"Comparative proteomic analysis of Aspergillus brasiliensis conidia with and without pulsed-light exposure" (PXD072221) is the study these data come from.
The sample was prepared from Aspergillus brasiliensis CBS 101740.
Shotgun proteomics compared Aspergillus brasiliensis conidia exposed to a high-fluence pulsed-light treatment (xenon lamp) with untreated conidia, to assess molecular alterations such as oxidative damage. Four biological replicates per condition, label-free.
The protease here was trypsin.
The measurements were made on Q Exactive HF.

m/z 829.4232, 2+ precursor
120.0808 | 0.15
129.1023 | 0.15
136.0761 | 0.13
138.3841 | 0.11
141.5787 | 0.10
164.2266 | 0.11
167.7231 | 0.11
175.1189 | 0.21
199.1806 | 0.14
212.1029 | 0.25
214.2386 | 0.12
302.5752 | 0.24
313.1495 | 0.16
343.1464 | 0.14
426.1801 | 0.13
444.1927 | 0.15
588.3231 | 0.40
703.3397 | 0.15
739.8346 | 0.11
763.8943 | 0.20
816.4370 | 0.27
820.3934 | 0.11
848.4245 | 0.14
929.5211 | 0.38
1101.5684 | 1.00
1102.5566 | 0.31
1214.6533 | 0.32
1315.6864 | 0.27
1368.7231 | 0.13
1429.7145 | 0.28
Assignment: MPNTLGDLIDYHLR (confidence 99%)
Elemental formula: C73H116N20O22S | Theoretical neutral mass: 1656.8294 Da | Precursor error: +1.5 ppm | Intensity explained: 64% | Cleavages seen: 9 of 13 | From protein: Nephrocystin 3-like N-terminal domain-containing protein (ASPBRDRAFT_162737, A0A1L9U5M6) | Organism: Aspergillus brasiliensis | Order taken from the database: P2-N3, G6-D7, Y11-L13
Fragment ions: immonium Y 136.08; y1 175.12; internal PN 212.10; internal PNT 313.15; b3 343.15; b4-18 426.18; b4 444.19; y4 588.32; y5 703.34; y13^2 763.89; y6 816.44; y7 929.52; y9 1101.57; y10 1214.65; y11 1315.69